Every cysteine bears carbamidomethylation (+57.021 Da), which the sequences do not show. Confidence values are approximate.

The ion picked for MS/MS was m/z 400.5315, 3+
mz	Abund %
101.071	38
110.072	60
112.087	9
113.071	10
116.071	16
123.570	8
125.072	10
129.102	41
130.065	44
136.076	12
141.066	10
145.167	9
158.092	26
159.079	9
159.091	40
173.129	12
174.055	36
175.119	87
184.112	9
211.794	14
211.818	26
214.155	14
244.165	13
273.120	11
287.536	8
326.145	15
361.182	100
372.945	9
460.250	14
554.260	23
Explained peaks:
175.119 → y1
361.182 → y3
460.250 → y4
326.145 → b3
554.260 → b5
158.092 → y1-NH3
273.120 → y2-NH3
110.072 → imm H
112.087 → imm R-NH3
159.091 → imm W
Matches: {"STHIDWVADR": "high, 99%"}
Mods: none | Monoisotopic mass: 1198.5731 Da | Error: -0.3 ppm | Share of listed intensity explained: 52% | Cleavages seen: 5 of 9 | Protein match: Thymidylate kinase (tmk, Q0KBC0) | Protein positions: 17-26 | Protein's organism: Cupriavidus necator | Observed mass: 1198.573 Da

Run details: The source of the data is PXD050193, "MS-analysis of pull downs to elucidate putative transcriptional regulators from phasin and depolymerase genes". This sample is of Cupriavidus necator H16 origin. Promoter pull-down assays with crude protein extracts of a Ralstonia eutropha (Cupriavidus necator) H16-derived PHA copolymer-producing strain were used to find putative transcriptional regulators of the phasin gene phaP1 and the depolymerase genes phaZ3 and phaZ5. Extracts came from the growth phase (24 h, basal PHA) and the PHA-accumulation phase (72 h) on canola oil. Sample conditions: strain: Re2058/pCB113 (derived from H16); material: promoter pull-down eluate from crude protein extract; medium: mineral salts medium with canola oil and urea; treatment: promoter DNA pull-down. Digestion enzyme: trypsin. Measurements were performed with Q Exactive HF as the instrument. Peaks come from MaxQuant's processed lists, in which most multiply charged fragments are given as 1+.